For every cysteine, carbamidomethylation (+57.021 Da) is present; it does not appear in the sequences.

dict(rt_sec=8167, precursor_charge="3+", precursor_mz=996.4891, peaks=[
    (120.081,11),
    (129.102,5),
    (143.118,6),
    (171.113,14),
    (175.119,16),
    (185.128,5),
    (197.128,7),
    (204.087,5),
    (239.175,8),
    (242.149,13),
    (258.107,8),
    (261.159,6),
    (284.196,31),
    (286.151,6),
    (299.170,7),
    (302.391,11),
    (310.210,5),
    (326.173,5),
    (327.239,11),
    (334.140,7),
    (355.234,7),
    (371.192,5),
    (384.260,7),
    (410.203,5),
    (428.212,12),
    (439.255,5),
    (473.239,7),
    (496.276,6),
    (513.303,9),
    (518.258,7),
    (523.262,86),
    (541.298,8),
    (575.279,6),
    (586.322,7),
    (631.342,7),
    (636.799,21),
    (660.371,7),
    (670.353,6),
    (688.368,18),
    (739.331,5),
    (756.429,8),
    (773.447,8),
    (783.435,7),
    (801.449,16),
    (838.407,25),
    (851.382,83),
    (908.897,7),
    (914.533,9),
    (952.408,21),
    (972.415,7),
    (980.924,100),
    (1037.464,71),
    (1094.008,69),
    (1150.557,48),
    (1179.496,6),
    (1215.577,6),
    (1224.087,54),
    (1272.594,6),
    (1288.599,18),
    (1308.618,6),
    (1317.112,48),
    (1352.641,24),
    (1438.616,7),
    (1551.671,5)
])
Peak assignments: 175.119 [y1+ +R], 523.262 [y4+ +GYQ], 739.331 [y6+ +TD], 838.407 [y7+ +V], 1272.594 [y10+ +RYD], 636.799 [y10++], 851.382 [y14++], 908.897 [y15++ +D], 952.408 [y16++ +S], 980.924 [y17++ +G], 1037.464 [y18++ +L], 1094.008 [y19++ +L], 1150.557 [y20++ +L], 1224.087 [y21++ +F], 1288.599 [y22++ +E], 1317.112 [y23++ +G], 1352.641 [y24++ +A], 171.113 [b2+ +LG], 284.196 [b3+ +L], 355.234 [b4+ +A], 541.298 [b6+ +GE], 688.368 [b7+ +F], 801.449 [b8+ +L], 914.533 [b9+ +L], 286.151 [y2-NH3+], 972.415 [y17-NH3++], 1215.577 [y21-NH3++], 670.353 [b7-H2O+], 783.435 [b8-H2O+], 143.118 [a2+], 327.239 [a4+], 513.303 [a6+], 660.371 [a7+], 773.447 [a8+], 185.128 [int LA], 242.149 [int GLA], 258.107 [int AGE], 261.159 [int FL], 299.170 [int GLAG], 334.140 [int GEF], 371.192 [int LAGE], 120.081 [imm F]
Top candidate: LGLAGEFLLLGSDGWADRYDVTDGYQR - 0.99
Modified residues: none
Precursor error: -0.2 ppm
Bonds covered: 17 of 26
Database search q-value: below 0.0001
Measured neutral mass: 2986.445 Da
Order not fixed by the main ion series: L1-G2, G14-D17, R18-D20, T22-D23, G24-Q26

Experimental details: The study's record names Mus musculus and Rattus norvegicus. The sample: material: brain membrane fraction; treatment: none (input membranes); method: Q Exactive HF-X, HCD top25. Digestion of the proteins employed trypsin. Ions fragmented via HCD.